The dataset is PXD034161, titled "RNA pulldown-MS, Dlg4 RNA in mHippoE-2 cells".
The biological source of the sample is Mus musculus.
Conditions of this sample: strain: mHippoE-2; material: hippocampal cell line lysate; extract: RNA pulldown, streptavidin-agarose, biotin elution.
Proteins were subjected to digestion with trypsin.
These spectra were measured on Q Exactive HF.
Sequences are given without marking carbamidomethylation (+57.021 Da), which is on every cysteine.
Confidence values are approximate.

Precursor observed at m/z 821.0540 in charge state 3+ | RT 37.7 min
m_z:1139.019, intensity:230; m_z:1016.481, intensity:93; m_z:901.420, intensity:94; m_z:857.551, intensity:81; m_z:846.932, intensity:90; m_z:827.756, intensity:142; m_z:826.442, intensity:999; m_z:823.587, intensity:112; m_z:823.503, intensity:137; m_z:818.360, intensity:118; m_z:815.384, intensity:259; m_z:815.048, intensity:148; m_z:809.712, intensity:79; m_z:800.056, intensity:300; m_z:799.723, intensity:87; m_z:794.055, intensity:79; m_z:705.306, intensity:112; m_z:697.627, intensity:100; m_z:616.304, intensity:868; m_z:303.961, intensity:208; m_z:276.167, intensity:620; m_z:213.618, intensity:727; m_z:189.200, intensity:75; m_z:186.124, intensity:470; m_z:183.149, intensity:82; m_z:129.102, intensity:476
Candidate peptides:
1. GKEDSSTPVM[Oxidation]KDENTPIPQDTR (prob. 0.90)
Mods: oxidation on M10
Calculated monoisotopic mass: 2460.1438 Da
Error: -1.5 ppm
Backbone bonds with an ion: 7 of 21
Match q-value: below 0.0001
Organism: Mus musculus
Matched peaks:
m_z:1139.019, intensity:230, ion:unknown; m_z:1016.481, intensity:93, ion:y18++; m_z:901.420, intensity:94, ion:b9; m_z:857.551, intensity:81, ion:unknown; m_z:846.932, intensity:90, ion:unknown; m_z:827.756, intensity:142, ion:unknown; m_z:826.442, intensity:999, ion:y7; m_z:823.587, intensity:112, ion:unknown; m_z:823.503, intensity:137, ion:unknown; m_z:818.360, intensity:118, ion:b15++; m_z:815.384, intensity:259, ion:precursor-NH3+++; m_z:815.048, intensity:148, ion:precursor-H2O+++; m_z:809.712, intensity:79, ion:unknown; m_z:800.056, intensity:300, ion:unknown; m_z:799.723, intensity:87, ion:precursor-CH4SO+++; m_z:794.055, intensity:79, ion:unknown; m_z:705.306, intensity:112, ion:b7; m_z:697.627, intensity:100, ion:unknown; m_z:616.304, intensity:868, ion:y5; m_z:303.961, intensity:208, ion:unknown; m_z:276.167, intensity:620, ion:y2; m_z:213.618, intensity:727, ion:unknown; m_z:189.200, intensity:75, ion:unknown; m_z:186.124, intensity:470, ion:b2; m_z:183.149, intensity:82, ion:unknown; m_z:129.102, intensity:476, ion:unknown